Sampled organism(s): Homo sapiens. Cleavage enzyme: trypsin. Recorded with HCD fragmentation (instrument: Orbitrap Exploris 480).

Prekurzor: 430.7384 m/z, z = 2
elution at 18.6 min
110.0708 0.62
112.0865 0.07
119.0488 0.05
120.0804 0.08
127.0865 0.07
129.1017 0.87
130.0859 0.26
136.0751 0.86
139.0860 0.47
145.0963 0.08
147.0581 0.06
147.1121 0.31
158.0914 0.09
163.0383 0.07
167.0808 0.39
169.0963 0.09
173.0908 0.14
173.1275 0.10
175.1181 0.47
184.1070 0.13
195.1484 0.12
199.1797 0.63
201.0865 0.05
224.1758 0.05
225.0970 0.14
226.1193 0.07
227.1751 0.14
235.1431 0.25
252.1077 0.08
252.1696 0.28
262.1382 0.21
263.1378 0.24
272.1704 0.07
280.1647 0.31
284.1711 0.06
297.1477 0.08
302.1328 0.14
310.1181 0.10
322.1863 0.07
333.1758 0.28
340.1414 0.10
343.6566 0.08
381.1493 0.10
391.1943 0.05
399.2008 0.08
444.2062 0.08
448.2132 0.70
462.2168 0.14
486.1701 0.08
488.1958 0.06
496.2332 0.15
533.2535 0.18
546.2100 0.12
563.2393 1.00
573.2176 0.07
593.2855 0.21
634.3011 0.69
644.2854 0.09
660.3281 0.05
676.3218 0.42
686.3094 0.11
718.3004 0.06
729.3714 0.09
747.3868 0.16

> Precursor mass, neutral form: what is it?
(m/z − 1.00728) × 2 = 859.462 Da.

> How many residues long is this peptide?
A total of 8 residues.

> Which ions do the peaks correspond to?
129.10 [y1-H2O], 634.30 [y6], 199.18 [a2], 147.11 [y1], 333.18 [y3], 130.09 [y1-NH3], 262.14 [y2], 533.25 [y5], 747.39 [y7], 227.18 [b2], 462.22 [y4], 302.13 [internal TAE], 729.37 [y7-H2O], 444.21 [y4-H2O]

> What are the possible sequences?
  LLTAEADK, confident

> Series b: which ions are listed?
b2.

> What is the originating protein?
Pleiotropic regulator 1 (PLRG1, O43660), residues 477 to 484.